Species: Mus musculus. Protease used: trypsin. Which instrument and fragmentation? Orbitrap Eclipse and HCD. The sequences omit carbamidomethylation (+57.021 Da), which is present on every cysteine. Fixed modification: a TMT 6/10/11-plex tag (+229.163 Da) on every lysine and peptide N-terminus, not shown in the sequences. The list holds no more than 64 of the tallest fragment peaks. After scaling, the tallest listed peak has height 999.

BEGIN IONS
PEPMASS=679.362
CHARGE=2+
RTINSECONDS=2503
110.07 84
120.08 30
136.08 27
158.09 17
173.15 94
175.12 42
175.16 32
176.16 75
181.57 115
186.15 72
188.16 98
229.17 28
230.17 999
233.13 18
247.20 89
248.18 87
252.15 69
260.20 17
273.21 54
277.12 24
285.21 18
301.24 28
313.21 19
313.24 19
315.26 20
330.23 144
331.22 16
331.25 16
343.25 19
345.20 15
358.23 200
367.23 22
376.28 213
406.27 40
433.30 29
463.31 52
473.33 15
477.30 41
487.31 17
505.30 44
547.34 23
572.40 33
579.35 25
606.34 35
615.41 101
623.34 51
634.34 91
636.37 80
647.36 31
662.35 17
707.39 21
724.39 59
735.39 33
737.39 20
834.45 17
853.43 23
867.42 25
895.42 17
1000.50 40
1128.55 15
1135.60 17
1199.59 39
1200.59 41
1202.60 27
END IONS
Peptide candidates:
1. QFETCSK: 0.99
Mods: only the fixed ones | Chemical formula: C53[13C]8H98N12[15N]2O18S | Monoisotopic mass: 1356.7113 Da | Explained intensity: 54% | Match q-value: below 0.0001 | Protein match: Dedicator of cytokinesis protein 9 (Dock9, Q8BIK4) | Organism: Mus musculus | Precursor neutral mass: 1356.709 Da | Order taken from the database: none
Labelled peaks:
120.08	imm. F
230.17	intact tag
330.23	a1
358.23	b1
376.28	y1
463.31	y2
477.30	a2
505.30	b2
606.34	a3
623.34	y3
634.34	b3
707.39	a4
724.39	y4
735.39	b4
853.43	y5
867.42	a5
895.42	b5
1000.50	y6